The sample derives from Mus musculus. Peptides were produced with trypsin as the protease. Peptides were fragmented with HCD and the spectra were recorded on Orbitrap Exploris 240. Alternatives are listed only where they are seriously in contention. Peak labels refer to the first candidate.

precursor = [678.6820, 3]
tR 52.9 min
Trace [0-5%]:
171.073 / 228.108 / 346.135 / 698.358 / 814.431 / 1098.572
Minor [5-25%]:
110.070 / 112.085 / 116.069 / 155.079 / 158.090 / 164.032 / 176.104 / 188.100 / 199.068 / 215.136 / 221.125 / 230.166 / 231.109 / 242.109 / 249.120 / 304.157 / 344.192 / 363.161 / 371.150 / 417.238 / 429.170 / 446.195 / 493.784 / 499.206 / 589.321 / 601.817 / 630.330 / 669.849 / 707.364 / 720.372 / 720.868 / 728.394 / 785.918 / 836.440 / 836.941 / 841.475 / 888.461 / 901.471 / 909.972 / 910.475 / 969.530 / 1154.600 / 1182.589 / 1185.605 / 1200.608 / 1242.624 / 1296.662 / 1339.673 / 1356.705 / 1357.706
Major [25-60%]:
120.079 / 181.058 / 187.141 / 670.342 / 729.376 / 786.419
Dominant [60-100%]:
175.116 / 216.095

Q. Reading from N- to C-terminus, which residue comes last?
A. R, that is, arginine.

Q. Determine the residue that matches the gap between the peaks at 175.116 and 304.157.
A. Between the peaks lies a gap of 129.041, matching glutamate (E), for which the residue mass is 129.043.

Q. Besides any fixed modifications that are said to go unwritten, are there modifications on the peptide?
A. Modifications to report: none.

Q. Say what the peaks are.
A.
112.085  immonium R-NH3
120.079  immonium F
155.079  internal-PG
158.090  y1-NH3
175.116  y1
187.141  internal-TI-CO
188.100  a2
199.068  b2-NH3
215.136  internal-TI
216.095  b2
221.125  internal-FT-CO
231.109  internal-FT-H2O
242.109  internal-PGS
249.120  internal-FT
304.157  y2
346.135  b3-NH3
363.161  b3
371.150  internal-PGSE
417.238  y3
446.195  b4-H2O
493.784  y8^2
499.206  internal-PGSEQ
589.321  y5
601.817  y10^2
630.330  y11^2
669.849  y12-H2O^2
670.342  y12-NH3^2
720.372  y13-H2O^2
720.868  y13-NH3^2
728.394  y6-NH3
729.376  y13^2
785.918  y14^2
786.419  y14^2+i
836.440  y15^2
836.941  y15^2+i
841.475  y7-NH3
901.471  y16-NH3^2
909.972  y16^2
910.475  y16^2+i
969.530  y8-NH3
1098.572  y9-NH3
1185.605  y10-NH3
1242.624  y11-NH3
1339.673  y12-NH3
1356.705  y12
1357.706  y12+i

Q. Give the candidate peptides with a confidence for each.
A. SQFTITPGSEQIRATIER, 0.99